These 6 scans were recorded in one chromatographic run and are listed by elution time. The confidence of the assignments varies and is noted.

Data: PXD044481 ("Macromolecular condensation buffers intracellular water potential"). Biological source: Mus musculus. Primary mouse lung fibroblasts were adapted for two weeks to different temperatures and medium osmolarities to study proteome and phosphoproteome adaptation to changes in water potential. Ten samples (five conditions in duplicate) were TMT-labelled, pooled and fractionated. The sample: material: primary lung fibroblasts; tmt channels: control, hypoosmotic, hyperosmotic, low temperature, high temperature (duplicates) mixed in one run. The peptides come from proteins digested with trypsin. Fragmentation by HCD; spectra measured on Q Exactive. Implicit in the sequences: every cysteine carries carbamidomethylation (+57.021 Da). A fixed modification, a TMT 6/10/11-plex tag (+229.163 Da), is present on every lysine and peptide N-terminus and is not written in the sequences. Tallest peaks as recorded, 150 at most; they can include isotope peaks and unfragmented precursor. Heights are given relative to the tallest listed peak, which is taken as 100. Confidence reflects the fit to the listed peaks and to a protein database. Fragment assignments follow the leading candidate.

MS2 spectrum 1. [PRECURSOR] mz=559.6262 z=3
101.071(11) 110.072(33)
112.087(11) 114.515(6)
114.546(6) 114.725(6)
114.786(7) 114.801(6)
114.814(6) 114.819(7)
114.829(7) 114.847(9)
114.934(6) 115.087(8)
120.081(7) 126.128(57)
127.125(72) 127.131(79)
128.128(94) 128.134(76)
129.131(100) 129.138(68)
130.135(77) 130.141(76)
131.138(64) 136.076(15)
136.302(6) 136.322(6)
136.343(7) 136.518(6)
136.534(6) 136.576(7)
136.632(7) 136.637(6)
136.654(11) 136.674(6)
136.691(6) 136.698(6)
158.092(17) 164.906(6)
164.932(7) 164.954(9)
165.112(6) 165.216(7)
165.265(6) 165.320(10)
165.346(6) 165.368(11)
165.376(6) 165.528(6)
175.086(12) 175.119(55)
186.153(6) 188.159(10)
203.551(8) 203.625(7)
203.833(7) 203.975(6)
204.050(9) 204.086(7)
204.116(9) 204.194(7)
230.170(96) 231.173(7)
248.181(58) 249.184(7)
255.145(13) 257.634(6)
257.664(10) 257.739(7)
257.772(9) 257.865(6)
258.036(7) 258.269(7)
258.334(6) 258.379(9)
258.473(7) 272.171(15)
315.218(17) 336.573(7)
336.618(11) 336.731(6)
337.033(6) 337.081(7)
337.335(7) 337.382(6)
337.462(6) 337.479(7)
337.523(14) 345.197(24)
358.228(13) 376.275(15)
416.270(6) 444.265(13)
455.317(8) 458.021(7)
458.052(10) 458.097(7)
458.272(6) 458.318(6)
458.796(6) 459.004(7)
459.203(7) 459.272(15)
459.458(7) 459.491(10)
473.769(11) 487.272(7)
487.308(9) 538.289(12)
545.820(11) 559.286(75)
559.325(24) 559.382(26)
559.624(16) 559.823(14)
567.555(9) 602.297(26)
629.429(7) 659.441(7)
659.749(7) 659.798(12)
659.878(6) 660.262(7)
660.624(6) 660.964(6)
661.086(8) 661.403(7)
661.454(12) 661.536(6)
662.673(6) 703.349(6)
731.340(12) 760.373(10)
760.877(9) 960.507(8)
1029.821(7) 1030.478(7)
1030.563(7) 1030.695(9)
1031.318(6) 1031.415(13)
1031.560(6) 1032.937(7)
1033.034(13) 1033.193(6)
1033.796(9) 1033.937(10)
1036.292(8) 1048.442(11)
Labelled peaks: y(1) 175.119; y(2) 272.171; y(3) 629.429; y(3)++ 315.218; y(5)++ 473.769; y(6)++ 538.289; b(1) 358.228; b(2) 487.272; b(3) 602.297; b(4) 731.340; b(6) 1048.442; b(7)++ 703.349; y(1)-NH3 158.092; y(2)-NH3 255.145; b(6)-NH3 1031.415; a(2) 459.272; parent+++ 559.624; immonium Q 101.071; immonium R-NH3 112.087; tag ion 230.170; tag reporter 126.128; tag reporter 127.125; tag reporter 127.131; tag reporter 128.128; tag reporter 128.134; tag reporter 129.131; tag reporter 129.138; tag reporter 130.135; tag reporter 130.141; tag reporter 131.138; tag ion isotope 231.173
Interpretation: QEDEW[Oxidation]DKPR (likely)

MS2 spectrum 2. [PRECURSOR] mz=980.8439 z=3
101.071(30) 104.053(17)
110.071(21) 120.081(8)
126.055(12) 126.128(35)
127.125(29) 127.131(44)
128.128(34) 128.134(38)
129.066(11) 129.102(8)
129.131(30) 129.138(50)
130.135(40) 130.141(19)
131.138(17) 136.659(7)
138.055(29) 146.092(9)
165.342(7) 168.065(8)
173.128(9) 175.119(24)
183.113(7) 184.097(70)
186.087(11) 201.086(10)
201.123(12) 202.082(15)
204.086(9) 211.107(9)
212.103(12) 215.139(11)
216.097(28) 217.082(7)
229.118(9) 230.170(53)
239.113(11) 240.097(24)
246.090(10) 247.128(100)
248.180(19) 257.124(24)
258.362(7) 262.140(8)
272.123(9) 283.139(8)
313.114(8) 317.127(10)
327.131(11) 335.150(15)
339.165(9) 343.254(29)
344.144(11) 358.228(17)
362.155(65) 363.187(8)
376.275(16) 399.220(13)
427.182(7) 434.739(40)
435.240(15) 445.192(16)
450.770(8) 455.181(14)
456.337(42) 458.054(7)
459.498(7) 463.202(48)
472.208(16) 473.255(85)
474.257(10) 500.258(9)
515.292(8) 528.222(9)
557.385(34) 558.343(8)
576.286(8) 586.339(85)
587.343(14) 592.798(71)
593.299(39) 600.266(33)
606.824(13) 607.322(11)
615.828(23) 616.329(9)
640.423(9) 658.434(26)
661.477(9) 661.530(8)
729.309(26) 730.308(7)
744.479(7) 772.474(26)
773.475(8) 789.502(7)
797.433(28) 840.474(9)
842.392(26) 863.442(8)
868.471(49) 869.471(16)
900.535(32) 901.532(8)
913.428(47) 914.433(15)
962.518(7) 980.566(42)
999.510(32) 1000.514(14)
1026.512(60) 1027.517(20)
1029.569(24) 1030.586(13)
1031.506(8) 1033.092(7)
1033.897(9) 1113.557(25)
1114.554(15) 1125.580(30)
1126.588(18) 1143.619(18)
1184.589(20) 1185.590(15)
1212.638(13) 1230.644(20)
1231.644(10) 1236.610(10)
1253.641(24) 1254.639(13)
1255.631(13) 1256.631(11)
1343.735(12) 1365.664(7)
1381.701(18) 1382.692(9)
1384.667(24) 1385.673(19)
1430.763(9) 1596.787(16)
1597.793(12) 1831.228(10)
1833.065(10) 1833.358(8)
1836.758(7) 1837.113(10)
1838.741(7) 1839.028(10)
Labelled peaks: y(1) 175.119; y(2) 335.150; y(3) 472.208; y(4) 600.266; y(5) 729.309; y(6) 842.392; y(7) 913.428; y(8) 1026.512; y(9) 1125.580; y(10) 1253.641; y(11) 1381.701; y(13) 1596.787; b(1) 343.254; b(2) 456.337; b(3) 557.385; b(4) 658.434; b(5) 772.474; b(6) 900.535; b(7) 1029.569; b(8) 1143.619; b(9) 1230.644; b(10) 1343.735; b(11) 1430.763; y(3)-NH3 455.181; y(10)-NH3 1236.610; b(4)-H2O 640.423; b(9)-H2O 1212.638; a(5) 744.479; immonium Q 101.071; immonium H 110.071; tag ion 230.170; tag reporter 126.128; tag reporter 127.125; tag reporter 127.131; tag reporter 128.128; tag reporter 128.134; tag reporter 129.131; tag reporter 129.138; tag reporter 130.135; tag reporter 130.141; tag reporter 131.138; y(5) isotope 730.308; b(5) isotope 773.475; b(6) isotope 901.532; y(7) isotope 914.433; y(8) isotope 1027.517; y(9) isotope 1126.588; b(9) isotope 1231.644; y(10) isotope 1254.639; y(13) isotope 1597.793
Interpretation: LITTNQENSLSQQQVLALEQHCR isolated at M+1 (confident)

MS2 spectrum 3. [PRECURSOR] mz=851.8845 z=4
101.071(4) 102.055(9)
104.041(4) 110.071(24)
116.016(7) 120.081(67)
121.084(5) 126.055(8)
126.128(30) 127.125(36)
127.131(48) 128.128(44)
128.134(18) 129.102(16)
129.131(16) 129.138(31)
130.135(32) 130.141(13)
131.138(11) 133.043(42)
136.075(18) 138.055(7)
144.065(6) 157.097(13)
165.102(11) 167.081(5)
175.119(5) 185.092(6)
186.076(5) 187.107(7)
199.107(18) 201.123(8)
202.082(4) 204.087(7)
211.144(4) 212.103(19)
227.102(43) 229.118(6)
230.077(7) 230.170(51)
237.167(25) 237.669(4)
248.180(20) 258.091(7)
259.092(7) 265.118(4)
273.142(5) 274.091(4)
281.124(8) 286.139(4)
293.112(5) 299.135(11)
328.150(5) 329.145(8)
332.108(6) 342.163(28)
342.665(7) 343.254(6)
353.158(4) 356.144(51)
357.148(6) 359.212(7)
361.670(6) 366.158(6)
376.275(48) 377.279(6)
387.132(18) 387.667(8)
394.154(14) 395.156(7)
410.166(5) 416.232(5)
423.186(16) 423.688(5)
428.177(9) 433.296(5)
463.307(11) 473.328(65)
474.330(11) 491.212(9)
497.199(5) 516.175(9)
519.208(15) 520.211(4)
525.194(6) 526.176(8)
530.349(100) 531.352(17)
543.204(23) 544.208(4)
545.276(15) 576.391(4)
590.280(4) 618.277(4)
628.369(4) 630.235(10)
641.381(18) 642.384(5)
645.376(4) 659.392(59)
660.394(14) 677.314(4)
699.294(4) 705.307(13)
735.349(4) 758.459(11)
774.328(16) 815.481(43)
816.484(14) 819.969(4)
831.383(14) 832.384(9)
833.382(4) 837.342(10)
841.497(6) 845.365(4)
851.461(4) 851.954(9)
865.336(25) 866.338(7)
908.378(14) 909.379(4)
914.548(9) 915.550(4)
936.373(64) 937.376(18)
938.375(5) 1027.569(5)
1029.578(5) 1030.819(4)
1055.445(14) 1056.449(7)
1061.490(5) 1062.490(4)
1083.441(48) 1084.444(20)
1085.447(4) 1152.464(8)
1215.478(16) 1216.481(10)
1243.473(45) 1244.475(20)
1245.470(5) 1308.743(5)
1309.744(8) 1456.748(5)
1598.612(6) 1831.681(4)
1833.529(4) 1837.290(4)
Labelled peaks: y(1) 376.275; y(2) 473.328; y(2)++ 237.167; y(3) 530.349; y(4) 659.392; y(5) 758.459; y(6) 815.481; y(7) 914.548; y(8) 1029.578; y(12) 1456.748; b(1) 359.212; b(2) 416.232; b(3) 545.276; b(4) 705.307; b(5) 865.336; b(6) 936.373; b(7) 1083.441; b(8) 1243.473; b(11) 1598.612; y(4)-H2O 641.381; a(4) 677.314; a(5) 837.342; a(6) 908.378; a(7) 1055.445; a(8) 1215.478; internal VG-CO 129.102; internal VG 157.097; internal SP-H2O 167.081; internal SP 185.092; internal VS 187.107; internal PE-CO 199.107; internal VE-CO 201.123; internal NS 202.082; internal PN 212.103; internal PE 227.102; internal VE 229.118; internal CP 258.091; internal EE 259.092; internal EY-CO 265.118; internal SPN-H2O 281.124; internal GVE 286.139; internal EY 293.112; internal SPN 299.135; internal SED 332.108; internal PEE 356.144; internal CPE 387.132; internal PNSE 428.177; internal CPEE 516.175; internal PEEY 519.208; internal PNSED 543.204; internal PEEYV 618.277; immonium E 102.055; immonium F 120.081; immonium C(cam) 133.043; immonium Y 136.075; tag ion 230.170; tag reporter 126.128; tag reporter 127.125; tag reporter 127.131; tag reporter 128.128; tag reporter 128.134; tag reporter 129.131; tag reporter 129.138; tag reporter 130.135; tag reporter 130.141; tag reporter 131.138; immonium F isotope 121.084; y(2)++ isotope 237.669; internal PEE isotope 357.148; y(1) isotope 377.279; y(2) isotope 474.330; internal PEEY isotope 520.211; y(3) isotope 531.352; internal PNSED isotope 544.208; y(4)-H2O isotope 642.384; y(4) isotope 660.394; y(6) isotope 816.484; b(5) isotope 866.338; a(6) isotope 909.379; y(7) isotope 915.550; b(6) isotope 937.376; b(6) 2nd isotope 938.375; a(7) isotope 1056.449; b(7) isotope 1084.444; b(7) 2nd isotope 1085.447; a(8) isotope 1216.481; b(8) isotope 1244.475; b(8) 2nd isotope 1245.470
Interpretation: EGECCAFCPEEYVSPNSEDVGVEGPK isolated at M+1 (confident)

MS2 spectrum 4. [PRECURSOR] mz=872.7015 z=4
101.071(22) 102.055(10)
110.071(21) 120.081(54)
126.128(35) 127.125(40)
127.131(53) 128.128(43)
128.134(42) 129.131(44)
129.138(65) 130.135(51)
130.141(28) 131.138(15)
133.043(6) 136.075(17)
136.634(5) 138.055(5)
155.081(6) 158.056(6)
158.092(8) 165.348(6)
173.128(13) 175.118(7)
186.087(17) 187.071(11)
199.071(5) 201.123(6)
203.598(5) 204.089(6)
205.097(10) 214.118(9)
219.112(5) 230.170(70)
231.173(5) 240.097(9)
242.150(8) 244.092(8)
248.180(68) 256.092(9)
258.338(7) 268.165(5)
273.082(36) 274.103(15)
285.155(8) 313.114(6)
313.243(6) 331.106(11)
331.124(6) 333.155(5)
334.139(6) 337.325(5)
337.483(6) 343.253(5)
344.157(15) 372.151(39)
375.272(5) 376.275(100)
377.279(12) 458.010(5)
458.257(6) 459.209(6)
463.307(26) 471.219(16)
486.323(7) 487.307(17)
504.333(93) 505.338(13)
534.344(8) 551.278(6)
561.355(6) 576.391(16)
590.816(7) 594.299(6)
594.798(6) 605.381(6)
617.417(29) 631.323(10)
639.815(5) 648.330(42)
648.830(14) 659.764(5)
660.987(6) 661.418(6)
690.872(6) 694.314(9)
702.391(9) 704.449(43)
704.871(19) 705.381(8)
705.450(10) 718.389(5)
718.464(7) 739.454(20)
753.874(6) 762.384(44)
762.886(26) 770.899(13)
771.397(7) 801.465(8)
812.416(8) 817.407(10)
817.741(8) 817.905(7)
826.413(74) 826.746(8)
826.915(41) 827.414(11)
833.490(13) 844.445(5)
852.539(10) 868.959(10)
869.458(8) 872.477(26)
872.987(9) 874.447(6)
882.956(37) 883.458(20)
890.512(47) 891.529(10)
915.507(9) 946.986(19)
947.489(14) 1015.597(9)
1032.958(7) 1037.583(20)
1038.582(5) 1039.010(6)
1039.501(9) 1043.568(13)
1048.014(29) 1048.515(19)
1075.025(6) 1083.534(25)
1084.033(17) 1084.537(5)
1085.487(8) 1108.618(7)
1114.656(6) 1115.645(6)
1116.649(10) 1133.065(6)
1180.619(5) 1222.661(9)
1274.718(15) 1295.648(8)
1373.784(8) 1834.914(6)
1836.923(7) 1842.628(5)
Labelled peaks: y(1) 376.275; y(2) 504.333; y(3) 617.417; y(4) 704.449; y(5) 833.490; y(6) 890.512; y(7) 1037.583; y(8) 1108.618; y(9) 1222.661; b(3) 487.307; b(5) 702.391; b(6) 801.465; b(7) 915.507; b(8) 1043.568; b(9) 1180.619; b(9)++ 590.816; b(10) 1295.648; b(10)++ 648.330; b(11)++ 704.871; b(12)++ 762.384; b(13)++ 826.413; b(14)++ 882.956; b(15)++ 946.986; b(17)++ 1048.014; b(18)++ 1083.534; b(19)++ 1133.065; y(2)-H2O 486.323; b(10)-NH3++ 639.815; b(12)-NH3++ 753.874; b(13)-H2O++ 817.407; b(14)-NH3++ 874.447; b(17)-H2O++ 1039.010; b(17)-NH3++ 1039.501; b(18)-NH3++ 1075.025; internal NA-CO 158.092; internal LS-CO 173.128; internal NA 186.087; internal DA 187.071; internal LS 201.123; internal FG 205.097; internal VN 214.118; internal AF 219.112; internal QL 242.150; internal DQ 244.092; internal SDA-H2O 256.092; internal SDA 274.103; internal AVN 285.155; internal QSD-H2O 313.114; internal QSD 331.124; internal NAF 333.155; internal FGE 334.139; immonium Q 101.071; immonium E 102.055; immonium H 110.071; immonium F 120.081; tag ion 230.170; tag reporter 126.128; tag reporter 127.125; tag reporter 127.131; tag reporter 128.128; tag reporter 128.134; tag reporter 129.131; tag reporter 129.138; tag reporter 130.135; tag reporter 130.141; tag reporter 131.138; tag ion isotope 231.173; y(1) isotope 377.279; y(2) isotope 505.338; b(10)++ isotope 648.830; y(4) isotope 705.450; b(12)++ isotope 762.886; b(13)-H2O++ isotope 817.905; b(13)++ isotope 826.915; b(13)++ 2nd isotope 827.414; b(14)++ isotope 883.458; b(15)++ isotope 947.489; y(7) isotope 1038.582; b(17)++ isotope 1048.515; b(18)++ isotope 1084.033; b(18)++ 2nd isotope 1084.537
Interpretation: SGLSQVNQHDIDQLQSDAVNAFGESLQK isolated at M+1 (confident)

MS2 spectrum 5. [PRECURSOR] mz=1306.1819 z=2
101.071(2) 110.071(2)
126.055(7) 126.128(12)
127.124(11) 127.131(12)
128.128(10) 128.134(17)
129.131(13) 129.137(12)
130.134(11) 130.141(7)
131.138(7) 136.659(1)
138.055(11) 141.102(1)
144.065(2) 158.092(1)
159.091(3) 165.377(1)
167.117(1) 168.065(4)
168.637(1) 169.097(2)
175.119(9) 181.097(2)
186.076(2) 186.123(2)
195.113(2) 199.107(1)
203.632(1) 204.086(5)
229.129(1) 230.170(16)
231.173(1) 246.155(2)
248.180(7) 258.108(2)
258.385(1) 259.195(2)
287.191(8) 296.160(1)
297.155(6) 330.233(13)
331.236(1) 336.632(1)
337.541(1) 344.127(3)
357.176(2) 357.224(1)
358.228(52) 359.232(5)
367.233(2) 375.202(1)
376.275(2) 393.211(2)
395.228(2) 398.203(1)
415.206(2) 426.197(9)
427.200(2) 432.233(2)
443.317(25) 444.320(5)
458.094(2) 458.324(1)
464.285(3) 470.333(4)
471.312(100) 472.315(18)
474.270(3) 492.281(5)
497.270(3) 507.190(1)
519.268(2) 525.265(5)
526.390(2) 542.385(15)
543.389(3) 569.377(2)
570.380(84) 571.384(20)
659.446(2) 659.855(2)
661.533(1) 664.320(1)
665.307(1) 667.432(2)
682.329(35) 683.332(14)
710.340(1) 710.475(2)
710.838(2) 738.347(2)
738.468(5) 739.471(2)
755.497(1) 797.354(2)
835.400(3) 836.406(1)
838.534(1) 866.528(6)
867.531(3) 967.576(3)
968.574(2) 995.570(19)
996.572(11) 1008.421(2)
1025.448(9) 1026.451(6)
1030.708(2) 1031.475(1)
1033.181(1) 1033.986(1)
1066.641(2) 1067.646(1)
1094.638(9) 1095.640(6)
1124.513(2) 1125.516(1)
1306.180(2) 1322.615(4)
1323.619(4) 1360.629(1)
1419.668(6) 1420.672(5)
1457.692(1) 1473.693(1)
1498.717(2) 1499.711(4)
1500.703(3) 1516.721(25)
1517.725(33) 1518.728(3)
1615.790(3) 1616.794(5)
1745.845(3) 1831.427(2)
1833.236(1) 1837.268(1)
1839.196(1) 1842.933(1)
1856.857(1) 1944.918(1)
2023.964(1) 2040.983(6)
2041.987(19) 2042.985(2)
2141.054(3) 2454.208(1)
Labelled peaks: y(1) 175.119; y(2) 246.155; y(3) 432.233; y(4) 519.268; y(5) 682.329; y(6) 797.354; y(8) 1025.448; y(9) 1124.513; y(11) 1322.615; y(12) 1419.668; y(12)++ 710.340; y(13) 1516.721; y(14) 1615.790; y(18) 2040.983; b(1) 287.191; b(2) 358.228; b(3) 471.312; b(4) 570.380; b(5) 667.432; b(6) 738.468; b(7) 866.528; b(8) 995.570; b(9) 1094.638; y(1)-NH3 158.092; y(2)-NH3 229.129; y(3)-NH3 415.206; y(5)-H2O 664.320; y(5)-NH3 665.307; y(8)-NH3 1008.421; y(13)-H2O 1498.717; y(18)-NH3 2023.964; a(1) 259.195; a(2) 330.233; a(3) 443.317; a(4) 542.385; a(6) 710.475; a(7) 838.534; a(8) 967.576; a(9) 1066.641; internal PA-CO 141.102; internal PP-CO 167.117; internal PA 169.097; internal PT-H2O 181.097; internal PP 195.113; internal PT 199.107; internal QE 258.108; internal PPT 296.160; internal PAQ 297.155; internal PMD 344.127; internal QEV 357.176; internal PPPT 393.211; internal PPTV 395.228; internal PAQE 426.197; internal PPPTV 492.281; internal PMDY 507.190; internal PAQEV 525.265; immonium Q 101.071; immonium W 159.091; tag ion 230.170; tag reporter 126.128; tag reporter 127.124; tag reporter 127.131; tag reporter 128.128; tag reporter 128.134; tag reporter 129.131; tag reporter 129.137; tag reporter 130.134; tag reporter 130.141; tag reporter 131.138; tag ion isotope 231.173; a(2) isotope 331.236; b(2) isotope 359.232; internal PAQE isotope 427.200; a(3) isotope 444.320; b(3) isotope 472.315; a(4) isotope 543.389; b(4) isotope 571.384; y(5) isotope 683.332; y(12)++ isotope 710.838; b(6) isotope 739.471; b(7) isotope 867.531; a(8) isotope 968.574; b(8) isotope 996.572; y(8) isotope 1026.451; a(9) isotope 1067.646; b(9) isotope 1095.640; y(9) isotope 1125.516; y(11) isotope 1323.619; y(12) isotope 1420.672; y(13)-H2O isotope 1499.711; y(13)-H2O 2nd isotope 1500.703; y(13) isotope 1517.725; y(13) 2nd isotope 1518.728; y(14) isotope 1616.794; y(18) isotope 2041.987; y(18) 2nd isotope 2042.985
Interpretation: GAIVPAQEVPPPTVPMDYSWAR isolated at M+1 (confident)

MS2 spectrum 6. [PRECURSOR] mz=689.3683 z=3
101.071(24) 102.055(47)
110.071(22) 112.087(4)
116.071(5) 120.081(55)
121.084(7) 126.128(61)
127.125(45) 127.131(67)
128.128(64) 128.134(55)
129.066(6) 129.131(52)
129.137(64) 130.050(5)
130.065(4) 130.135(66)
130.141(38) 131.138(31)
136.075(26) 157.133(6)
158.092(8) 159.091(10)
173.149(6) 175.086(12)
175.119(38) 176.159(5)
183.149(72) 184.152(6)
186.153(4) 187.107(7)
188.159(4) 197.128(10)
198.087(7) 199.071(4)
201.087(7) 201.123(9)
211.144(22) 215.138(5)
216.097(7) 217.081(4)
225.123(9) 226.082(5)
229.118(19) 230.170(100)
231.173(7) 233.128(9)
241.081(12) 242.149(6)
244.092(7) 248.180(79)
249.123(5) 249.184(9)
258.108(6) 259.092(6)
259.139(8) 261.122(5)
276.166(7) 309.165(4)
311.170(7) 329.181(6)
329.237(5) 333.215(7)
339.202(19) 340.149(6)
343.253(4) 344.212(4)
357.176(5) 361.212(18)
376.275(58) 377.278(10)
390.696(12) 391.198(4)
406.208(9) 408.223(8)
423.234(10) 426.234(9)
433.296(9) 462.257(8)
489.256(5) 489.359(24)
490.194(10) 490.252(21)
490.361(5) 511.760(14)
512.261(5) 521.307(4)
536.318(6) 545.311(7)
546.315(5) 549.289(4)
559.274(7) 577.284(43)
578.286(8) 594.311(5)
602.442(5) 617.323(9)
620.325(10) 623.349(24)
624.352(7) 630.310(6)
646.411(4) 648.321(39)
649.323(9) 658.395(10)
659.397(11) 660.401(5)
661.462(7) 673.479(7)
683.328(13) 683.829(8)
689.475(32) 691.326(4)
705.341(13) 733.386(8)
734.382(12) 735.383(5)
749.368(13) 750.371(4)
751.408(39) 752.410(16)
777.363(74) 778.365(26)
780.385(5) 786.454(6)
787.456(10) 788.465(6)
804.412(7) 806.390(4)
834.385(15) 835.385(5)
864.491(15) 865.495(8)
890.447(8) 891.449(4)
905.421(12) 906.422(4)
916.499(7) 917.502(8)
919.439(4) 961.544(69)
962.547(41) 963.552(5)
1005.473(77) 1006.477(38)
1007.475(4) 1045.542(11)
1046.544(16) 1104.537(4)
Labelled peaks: y(1) 175.119; y(2) 276.166; y(3) 423.234; y(4) 536.318; y(5) 623.349; y(6) 751.408; y(7) 864.491; y(8) 961.544; b(1) 361.212; b(2) 490.252; b(3) 577.284; b(4) 648.321; b(5) 777.363; b(6) 890.447; b(7) 1005.473; b(8) 1104.537; y(1)-NH3 158.092; y(2)-NH3 259.139; y(3)-NH3 406.208; y(6)-NH3 734.382; b(3)-H2O 559.274; b(4)-H2O 630.310; a(1) 333.215; a(2) 462.257; a(3) 549.289; a(4) 620.325; a(5) 749.368; internal IQS-H2O 311.170; internal IQS 329.181; internal PIQ 339.202; internal PIQS 426.234; immonium Q 101.071; immonium E 102.055; immonium R-NH3 112.087; immonium F 120.081; tag ion 230.170; tag reporter 126.128; tag reporter 127.125; tag reporter 127.131; tag reporter 128.128; tag reporter 128.134; tag reporter 129.131; tag reporter 129.137; tag reporter 130.135; tag reporter 130.141; tag reporter 131.138; immonium F isotope 121.084; tag ion isotope 231.173; b(3) isotope 578.286; y(5) isotope 624.352; b(4) isotope 649.323; y(6)-NH3 isotope 735.383; a(5) isotope 750.371; y(6) isotope 752.410; b(5) isotope 778.365; y(7) isotope 865.495; b(6) isotope 891.449; y(8) isotope 962.547; y(8) 2nd isotope 963.552; b(7) isotope 1006.477; b(7) 2nd isotope 1007.475
Interpretation: MESAELDVPIQSIFTR isolated at M+1 (confident)